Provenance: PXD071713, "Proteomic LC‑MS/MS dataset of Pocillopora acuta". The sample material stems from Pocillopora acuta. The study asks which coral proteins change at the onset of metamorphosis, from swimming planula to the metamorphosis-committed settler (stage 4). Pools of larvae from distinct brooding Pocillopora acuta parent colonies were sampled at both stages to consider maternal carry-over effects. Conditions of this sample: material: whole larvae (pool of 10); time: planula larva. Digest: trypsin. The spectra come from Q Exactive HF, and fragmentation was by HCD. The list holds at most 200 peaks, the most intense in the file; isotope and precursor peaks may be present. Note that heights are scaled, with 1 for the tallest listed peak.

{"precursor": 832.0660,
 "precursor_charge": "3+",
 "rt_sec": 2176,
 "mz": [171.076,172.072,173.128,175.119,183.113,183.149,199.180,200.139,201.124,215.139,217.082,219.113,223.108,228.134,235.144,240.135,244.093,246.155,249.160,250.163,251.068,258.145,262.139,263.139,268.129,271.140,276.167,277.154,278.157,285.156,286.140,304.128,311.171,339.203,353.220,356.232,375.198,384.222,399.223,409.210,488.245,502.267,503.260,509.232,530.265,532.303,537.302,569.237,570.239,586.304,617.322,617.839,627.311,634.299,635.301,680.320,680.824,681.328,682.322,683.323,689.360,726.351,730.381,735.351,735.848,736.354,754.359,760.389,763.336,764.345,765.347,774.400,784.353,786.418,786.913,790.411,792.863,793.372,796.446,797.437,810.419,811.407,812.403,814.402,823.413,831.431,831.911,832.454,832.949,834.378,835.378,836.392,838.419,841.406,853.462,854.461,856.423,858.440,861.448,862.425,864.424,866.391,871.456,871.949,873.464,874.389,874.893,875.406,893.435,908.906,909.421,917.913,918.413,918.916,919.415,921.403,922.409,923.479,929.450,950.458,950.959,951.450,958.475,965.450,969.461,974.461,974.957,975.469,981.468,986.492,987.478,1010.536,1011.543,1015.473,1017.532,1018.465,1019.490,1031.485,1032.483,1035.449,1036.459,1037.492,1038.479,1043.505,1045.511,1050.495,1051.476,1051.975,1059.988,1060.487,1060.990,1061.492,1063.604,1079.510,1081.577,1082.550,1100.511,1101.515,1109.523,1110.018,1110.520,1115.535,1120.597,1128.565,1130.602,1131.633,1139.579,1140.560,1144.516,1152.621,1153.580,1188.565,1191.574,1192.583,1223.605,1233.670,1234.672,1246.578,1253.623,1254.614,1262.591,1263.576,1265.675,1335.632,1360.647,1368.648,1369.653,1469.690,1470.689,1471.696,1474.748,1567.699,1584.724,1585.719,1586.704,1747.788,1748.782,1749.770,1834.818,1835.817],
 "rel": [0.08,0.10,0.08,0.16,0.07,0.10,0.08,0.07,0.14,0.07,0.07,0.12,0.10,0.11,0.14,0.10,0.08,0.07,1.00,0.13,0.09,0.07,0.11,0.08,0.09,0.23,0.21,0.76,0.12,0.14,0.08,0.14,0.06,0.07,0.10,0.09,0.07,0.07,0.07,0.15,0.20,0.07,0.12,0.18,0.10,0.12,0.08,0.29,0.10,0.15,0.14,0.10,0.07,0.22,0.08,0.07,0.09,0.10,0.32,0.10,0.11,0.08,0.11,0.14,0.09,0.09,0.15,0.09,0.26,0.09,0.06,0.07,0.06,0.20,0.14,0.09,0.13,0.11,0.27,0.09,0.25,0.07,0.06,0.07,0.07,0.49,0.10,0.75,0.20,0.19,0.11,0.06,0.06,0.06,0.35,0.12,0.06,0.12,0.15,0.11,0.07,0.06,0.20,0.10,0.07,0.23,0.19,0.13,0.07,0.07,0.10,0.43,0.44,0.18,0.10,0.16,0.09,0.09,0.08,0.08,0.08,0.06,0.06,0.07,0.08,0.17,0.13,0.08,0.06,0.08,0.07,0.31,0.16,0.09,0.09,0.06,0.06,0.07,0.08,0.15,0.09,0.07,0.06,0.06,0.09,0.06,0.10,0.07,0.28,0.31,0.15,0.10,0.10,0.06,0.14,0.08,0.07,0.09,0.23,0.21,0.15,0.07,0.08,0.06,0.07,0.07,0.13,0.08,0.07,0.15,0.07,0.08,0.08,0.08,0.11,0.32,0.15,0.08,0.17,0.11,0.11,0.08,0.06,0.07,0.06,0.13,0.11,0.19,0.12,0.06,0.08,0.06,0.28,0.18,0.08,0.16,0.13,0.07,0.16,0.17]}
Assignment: IYVGNLSYDTDNESLKIC[+57.0215]FDK
Conf.: very strong
Chemical formula: C110H168N26O38S; Precursor error: +1.1 ppm; Explained intensity: 47%; Order not shown by the fragments: I1-Y2, S14-L15, D20-K21
Labelled peaks: 249.16 a2, 277.15 b2, 918.41 y15²⁺+i, 917.91 y15²⁺, 682.32 y5, 1060.49 y18²⁺+i, 1010.54 y8, 569.24 y4, 1584.72 y13, 1059.99 y18²⁺, 810.42 y6, 271.14 internal-VGN, 1109.52 y19²⁺, 874.39 y14²⁺, 1110.02 y19²⁺+i, 1469.69 y12, 874.89 y14²⁺+i, 918.92 y15²⁺+2i, 1585.72 y13+i, 1835.82 y15+i, 1253.62 y10, 974.46 y16²⁺, 1834.82 y15, 1011.54 y8+i, 1747.79 y14, 1060.99 y18²⁺+2i, 409.21 y3, 1110.52 y19²⁺+2i, 735.35 y12²⁺, 285.16 internal-GNL, 201.12 internal-LS, 235.14 internal-YV-CO, 974.96 y16²⁺+i, 1139.58 y9, 1748.78 y14+i, 1368.65 y11, 792.86 y13²⁺, 250.16 a2+i, 278.16 b2+i, 1470.69 y12+i, 793.37 y13²⁺+i, 730.38 b7-NH3, 262.14 y2, 228.13 internal-NL, 1369.65 y11+i, 530.27 b5-NH3, 172.07 internal-GN, 1061.49 y18²⁺+3i, 570.24 y4+i, 919.42 y15²⁺+3i, 683.32 y5+i, 1051.48 y18-NH3²⁺, 736.35 y12²⁺+2i, 735.85 y12²⁺+i, 263.14 internal-YV, 244.09 internal-NE, 726.35 y12-H2O²⁺, 173.13 internal-LS-CO, 1031.49 y17²⁺, 627.31 y10²⁺, 908.91 y15-H2O²⁺, 1749.77 y14+2i, 200.14 internal-NL-CO, 893.44 b8-NH3, 1100.51 y19-H2O²⁺, 217.08 internal-DT, 1051.98 y18-NH3²⁺+i, 384.22 internal-VGNL, 965.45 y16-H2O²⁺, 183.11 internal-LS-H2O, 1471.70 y12+2i, 1043.51 b18²⁺, 784.35 y13-NH3²⁺, 1567.70 y13-NH3